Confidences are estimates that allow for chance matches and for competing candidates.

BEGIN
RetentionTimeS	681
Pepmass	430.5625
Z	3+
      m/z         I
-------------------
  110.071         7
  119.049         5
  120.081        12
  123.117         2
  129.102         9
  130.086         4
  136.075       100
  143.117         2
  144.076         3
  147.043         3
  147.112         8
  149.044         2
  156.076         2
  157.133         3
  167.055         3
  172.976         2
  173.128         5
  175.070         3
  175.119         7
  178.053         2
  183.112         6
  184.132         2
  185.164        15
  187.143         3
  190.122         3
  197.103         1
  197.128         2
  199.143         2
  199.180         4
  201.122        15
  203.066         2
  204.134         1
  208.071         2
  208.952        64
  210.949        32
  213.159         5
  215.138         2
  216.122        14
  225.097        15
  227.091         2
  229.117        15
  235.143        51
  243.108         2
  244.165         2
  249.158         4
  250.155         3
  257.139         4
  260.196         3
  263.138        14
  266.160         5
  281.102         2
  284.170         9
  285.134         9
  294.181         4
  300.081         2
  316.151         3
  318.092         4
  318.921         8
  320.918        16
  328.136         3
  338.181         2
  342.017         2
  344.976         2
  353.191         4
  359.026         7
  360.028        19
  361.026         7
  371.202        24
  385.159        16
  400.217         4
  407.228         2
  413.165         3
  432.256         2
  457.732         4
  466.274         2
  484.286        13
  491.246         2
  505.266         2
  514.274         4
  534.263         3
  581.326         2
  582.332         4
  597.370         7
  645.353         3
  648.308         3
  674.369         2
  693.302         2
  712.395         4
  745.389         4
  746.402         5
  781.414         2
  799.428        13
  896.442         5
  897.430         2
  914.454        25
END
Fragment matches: 110.071 H immonium | 129.102 y1-H2O | 130.086 y1-NH3 | 136.075 Y immonium | 147.112 y1 | 173.128 internal IS-CO | 175.070 internal DS-CO | 183.112 internal IS-H2O | 185.164 internal VI-CO | 197.103 internal SH-CO | 201.122 internal IS | 203.066 internal DS | 213.159 internal VI | 225.097 internal SH | 229.117 internal ID | 235.143 a2 | 263.138 b2 | 266.160 y2-H2O | 284.170 y2 | 300.081 internal DSD-H2O | 316.151 internal IDS | 318.092 internal DSD | 338.181 internal ISH | 353.191 y3-H2O | 371.202 y3 | 400.217 y7 2+ | 457.732 y8 2+ | 466.274 y4-H2O | 484.286 y4 | 491.246 b4 | 505.266 y9-H2O 2+ | 514.274 y9 2+ | 597.370 y5 | 693.302 b6 | 712.395 y6 | 781.414 y7-H2O | 799.428 y7 | 896.442 y8-H2O | 897.430 y8-NH3 | 914.454 y8
Match: YVIDSDLISHK (confident)
Mods: none; Chemical formula: C58H92N14O19; Intensity explained: 56%; Cleavages seen: 9 of 10; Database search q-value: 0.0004; Source protein: Uncharacterized protein (DDB_G0291175, Q54F09); Organism: Dictyostelium discoideum; Precursor neutral mass: 1288.666 Da

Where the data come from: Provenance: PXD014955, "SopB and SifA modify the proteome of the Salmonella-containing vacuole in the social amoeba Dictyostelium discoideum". Species listed for the study: Dictyostelium discoideum and Salmonella enterica subsp. enterica serovar Typhimurium str. 14028S. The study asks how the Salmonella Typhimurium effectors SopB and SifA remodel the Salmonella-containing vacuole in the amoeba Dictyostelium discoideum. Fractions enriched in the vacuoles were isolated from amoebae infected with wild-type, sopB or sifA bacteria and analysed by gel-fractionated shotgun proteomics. Sample conditions: fraction: gel slice 3. Proteolytic enzyme: trypsin. Which instrument and fragmentation? Q Exactive and HCD.